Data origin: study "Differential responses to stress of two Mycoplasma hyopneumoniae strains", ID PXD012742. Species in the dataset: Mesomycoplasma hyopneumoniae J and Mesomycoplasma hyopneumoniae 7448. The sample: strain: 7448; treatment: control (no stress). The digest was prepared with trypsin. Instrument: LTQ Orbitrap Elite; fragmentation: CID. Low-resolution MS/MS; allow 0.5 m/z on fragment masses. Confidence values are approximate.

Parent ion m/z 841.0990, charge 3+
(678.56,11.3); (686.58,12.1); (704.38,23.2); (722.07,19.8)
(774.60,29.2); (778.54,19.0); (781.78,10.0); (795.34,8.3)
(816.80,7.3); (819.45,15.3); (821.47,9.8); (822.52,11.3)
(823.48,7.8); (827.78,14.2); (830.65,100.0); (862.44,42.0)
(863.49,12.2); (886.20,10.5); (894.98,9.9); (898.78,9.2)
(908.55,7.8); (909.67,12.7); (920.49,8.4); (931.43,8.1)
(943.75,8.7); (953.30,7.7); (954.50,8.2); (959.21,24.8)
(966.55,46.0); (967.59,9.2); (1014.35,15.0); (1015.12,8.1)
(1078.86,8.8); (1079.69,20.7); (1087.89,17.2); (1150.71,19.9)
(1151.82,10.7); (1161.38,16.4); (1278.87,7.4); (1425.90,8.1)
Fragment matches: {"704.38": "y6", "819.45": "y7", "966.55": "y8", "1079.69": "y9", "1150.71": "y10", "1278.87": "y11", "1425.90": "y12", "781.78": "y13++", "830.65": "y14++", "894.98": "y15++", "959.21": "y16++", "1087.89": "y18++", "1161.38": "y19++", "774.60": "y19+++", "862.44": "b7", "686.58": "b11++", "722.07": "b12++", "778.54": "b13++", "909.67": "b15++", "953.30": "b16++", "821.47": "y14-H2O++", "863.49": "b7 isotope", "967.59": "y8 isotope", "1151.82": "y10 isotope"}
ID: SLFEQKEPHFQAIFDSILSER (prob. 0.99)
Modified residues: none; Elemental formula: C115H173N29O35; Theoretical neutral mass: 2520.2649 Da; Precursor error: +4.1 ppm; Matched intensity: 77%; Bond coverage: 14 of 20; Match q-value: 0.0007; Protein: Large ribosomal subunit protein uL4 (rplD, Q4AAE1); Protein's organism: Mesomycoplasma hyopneumoniae; Precursor neutral mass: 2520.275 Da; Stretches of unproven order: S1-L2, E4-Q5, I17-R21